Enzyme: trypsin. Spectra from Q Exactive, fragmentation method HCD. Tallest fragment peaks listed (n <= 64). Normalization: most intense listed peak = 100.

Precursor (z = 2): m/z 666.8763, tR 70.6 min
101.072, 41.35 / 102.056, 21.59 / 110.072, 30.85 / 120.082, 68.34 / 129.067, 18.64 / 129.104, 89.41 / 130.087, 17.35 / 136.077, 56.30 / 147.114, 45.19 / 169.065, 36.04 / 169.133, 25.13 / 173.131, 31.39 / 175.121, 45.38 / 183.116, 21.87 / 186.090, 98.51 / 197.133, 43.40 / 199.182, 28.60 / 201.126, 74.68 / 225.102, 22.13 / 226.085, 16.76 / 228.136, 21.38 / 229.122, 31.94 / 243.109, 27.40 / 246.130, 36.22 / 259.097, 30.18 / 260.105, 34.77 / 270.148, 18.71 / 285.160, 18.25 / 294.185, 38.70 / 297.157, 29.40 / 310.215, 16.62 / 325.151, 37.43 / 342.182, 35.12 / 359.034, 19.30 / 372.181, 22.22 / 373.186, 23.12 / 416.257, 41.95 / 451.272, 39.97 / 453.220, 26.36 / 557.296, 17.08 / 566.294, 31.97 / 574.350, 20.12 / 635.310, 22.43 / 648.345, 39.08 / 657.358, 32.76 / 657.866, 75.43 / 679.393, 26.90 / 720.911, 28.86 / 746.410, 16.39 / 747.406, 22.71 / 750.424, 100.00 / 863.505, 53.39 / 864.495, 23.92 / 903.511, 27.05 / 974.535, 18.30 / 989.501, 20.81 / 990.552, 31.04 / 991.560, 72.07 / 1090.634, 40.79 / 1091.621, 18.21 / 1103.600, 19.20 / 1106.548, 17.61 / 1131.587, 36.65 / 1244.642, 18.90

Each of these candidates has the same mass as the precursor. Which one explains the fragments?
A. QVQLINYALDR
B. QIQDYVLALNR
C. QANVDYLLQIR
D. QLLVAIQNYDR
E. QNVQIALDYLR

QNVQIALDYLR, option E.

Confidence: firm, 99%
Annotated peaks: 101.072 (a1), 136.077 (immonium Y), 175.121 (y1), 225.102 (b2-H2O), 226.085 (b2-NH3), 243.109 (b2), 325.151 (b3-NH3), 342.182 (b3), 451.272 (y3), 453.220 (b4-NH3), 566.294 (y4), 657.866 (precursor-H2O++), 679.393 (y5), 750.424 (y6), 863.505 (y7), 974.535 (y8-NH3), 991.560 (y8), 1090.634 (y9)